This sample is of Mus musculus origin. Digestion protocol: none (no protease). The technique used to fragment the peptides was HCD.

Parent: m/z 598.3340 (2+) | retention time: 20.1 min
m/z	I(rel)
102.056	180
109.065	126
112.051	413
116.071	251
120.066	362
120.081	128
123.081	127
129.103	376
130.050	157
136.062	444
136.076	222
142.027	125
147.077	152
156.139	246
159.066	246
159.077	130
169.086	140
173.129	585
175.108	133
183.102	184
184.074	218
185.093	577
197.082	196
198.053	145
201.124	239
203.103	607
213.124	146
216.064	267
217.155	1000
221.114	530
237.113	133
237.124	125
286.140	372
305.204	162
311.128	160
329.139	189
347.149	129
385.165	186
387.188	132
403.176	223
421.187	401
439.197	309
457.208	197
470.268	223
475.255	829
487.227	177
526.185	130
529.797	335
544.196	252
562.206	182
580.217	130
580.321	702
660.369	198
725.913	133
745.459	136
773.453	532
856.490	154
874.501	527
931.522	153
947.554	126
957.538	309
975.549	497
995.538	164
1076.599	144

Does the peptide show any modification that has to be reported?
No modifications to list.

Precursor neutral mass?
The m/z less the proton mass (1.00728), all multiplied by 2, is 1194.653 Da.

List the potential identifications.
  TVTRTTITTTT (confidence 99%)

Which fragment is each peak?
120.066 is y1; 221.114 is y2; 995.538 is y9; 201.124 is b2; 660.369 is b6; 773.453 is b7; 874.501 is b8; 975.549 is b9; 1076.599 is b10; 102.056 is y1-H2O; 203.103 is y2-H2O; 856.490 is b8-H2O; 957.538 is b9-H2O; 529.797 is b10-H2O 2+; 173.129 is a2; 745.459 is a7; 947.554 is a9